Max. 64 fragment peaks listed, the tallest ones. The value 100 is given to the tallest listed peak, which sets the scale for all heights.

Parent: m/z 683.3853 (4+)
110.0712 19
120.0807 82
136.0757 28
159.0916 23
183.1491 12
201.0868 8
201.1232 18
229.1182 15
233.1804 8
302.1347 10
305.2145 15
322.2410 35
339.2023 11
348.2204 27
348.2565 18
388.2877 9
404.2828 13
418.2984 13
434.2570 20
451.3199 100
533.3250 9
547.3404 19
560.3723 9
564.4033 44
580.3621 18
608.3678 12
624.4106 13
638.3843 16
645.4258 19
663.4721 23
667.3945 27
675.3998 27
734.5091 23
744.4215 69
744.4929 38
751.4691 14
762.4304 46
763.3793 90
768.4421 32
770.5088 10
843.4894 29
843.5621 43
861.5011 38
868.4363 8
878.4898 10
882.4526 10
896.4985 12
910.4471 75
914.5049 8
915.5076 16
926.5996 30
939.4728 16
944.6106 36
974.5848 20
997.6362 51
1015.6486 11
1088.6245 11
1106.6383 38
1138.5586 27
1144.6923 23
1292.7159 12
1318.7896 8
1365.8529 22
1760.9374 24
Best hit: [TMTpro]-ELQSVLSTYLWPLQTSEK[TMTpro]
Assignment confidence: almost certain
Elemental formula: C113[13C]14H202N24[15N]4O37 | Calculated monoisotopic mass: 2729.5137 Da | Precursor error: -0.6 ppm | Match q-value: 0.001 | Protein: Rho guanine nucleotide exchange factor 7 (Arhgef7, O55043) | Taxon: Rattus norvegicus | Observed mass: 2729.512 Da | Stretches of unproven order: S7-L10, P12-L13
Labelled peaks:
mz,ion
451.3199,y1
580.3621,y2
667.3945,y3
768.4421,y4
896.4985,y5
1106.6383,y7
1292.7159,y8
434.2570,b1
547.3404,b2
675.3998,b3
762.4304,b4
861.5011,b5
974.5848,b6
878.4898,y5-H2O
1088.6245,y7-H2O
744.4215,b4-H2O
843.4894,b5-H2O
339.2023,PLQ internal
136.0757,immonium Y
159.0916,immonium W
305.2145,tag ion
Likely also present: [TMTpro]-IVQVVTAEAVAVLK[TMTpro] [z=3] - y2 564.4033, b3 645.4258, y3 663.4721, y4 734.5091, b4 744.4929, b5 843.5621, b6 944.6106, b7 1015.6486, b8 1144.6923

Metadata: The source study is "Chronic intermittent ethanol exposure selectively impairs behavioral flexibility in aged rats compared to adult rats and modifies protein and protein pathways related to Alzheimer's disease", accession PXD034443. Sample: Rattus norvegicus. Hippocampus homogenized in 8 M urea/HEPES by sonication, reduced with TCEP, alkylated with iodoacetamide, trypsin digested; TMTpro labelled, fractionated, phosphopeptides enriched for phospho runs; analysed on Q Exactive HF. The sample: material: hippocampus; time: aged (70 weeks old at start); tmt mix: ethanol gavage and water gavage rats; fraction: 19. Protein cleavage by trypsin. MS/MS acquired on Q Exactive HF.